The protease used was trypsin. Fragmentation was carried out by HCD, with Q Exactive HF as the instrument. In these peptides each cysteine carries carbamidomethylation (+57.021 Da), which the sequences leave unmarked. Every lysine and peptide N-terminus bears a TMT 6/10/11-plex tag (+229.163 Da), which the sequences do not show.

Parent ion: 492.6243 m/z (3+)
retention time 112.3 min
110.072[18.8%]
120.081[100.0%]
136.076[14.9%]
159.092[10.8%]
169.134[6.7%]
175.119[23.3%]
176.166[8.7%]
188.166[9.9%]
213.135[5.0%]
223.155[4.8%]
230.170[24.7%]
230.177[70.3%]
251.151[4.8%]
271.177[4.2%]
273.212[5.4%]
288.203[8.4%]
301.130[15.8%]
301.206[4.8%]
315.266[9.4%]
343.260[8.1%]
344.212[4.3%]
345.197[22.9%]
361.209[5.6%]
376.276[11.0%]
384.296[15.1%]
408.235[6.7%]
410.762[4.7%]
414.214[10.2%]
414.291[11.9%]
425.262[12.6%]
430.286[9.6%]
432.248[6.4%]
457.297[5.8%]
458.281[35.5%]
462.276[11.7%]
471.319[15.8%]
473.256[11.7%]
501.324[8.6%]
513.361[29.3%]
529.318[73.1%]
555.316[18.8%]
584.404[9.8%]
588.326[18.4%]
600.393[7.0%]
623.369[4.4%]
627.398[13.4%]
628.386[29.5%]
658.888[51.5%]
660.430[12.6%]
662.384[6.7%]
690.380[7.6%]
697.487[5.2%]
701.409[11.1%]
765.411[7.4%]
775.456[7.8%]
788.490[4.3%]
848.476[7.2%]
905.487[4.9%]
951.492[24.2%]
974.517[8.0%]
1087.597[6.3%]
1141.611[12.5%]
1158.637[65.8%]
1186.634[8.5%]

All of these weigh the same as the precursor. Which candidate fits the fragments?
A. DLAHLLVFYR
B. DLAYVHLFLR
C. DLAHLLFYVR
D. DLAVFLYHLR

Answer: D
A count of matched b and y ions gives 4 for A, 5 for B, 4 for C and 12 for D.

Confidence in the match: 99%
Ions assigned: 175.12: y1; 288.20: y2; 425.26: y3; 213.14: y3^2+; 588.33: y4; 701.41: y5; 848.48: y6; 345.20: b1; 458.28: b2; 529.32: b3; 628.39: b4; 775.46: b5; 271.18: y2-NH3; 408.24: y3-NH3; 430.29: a2; 501.32: a3; 600.39: a4; 223.16: int HL-CO; 251.15: int HL; 301.13: int YH; 414.21: int LYH; 110.07: Imm-H; 120.08: Imm-F; 136.08: Imm-Y; 230.17: whole tag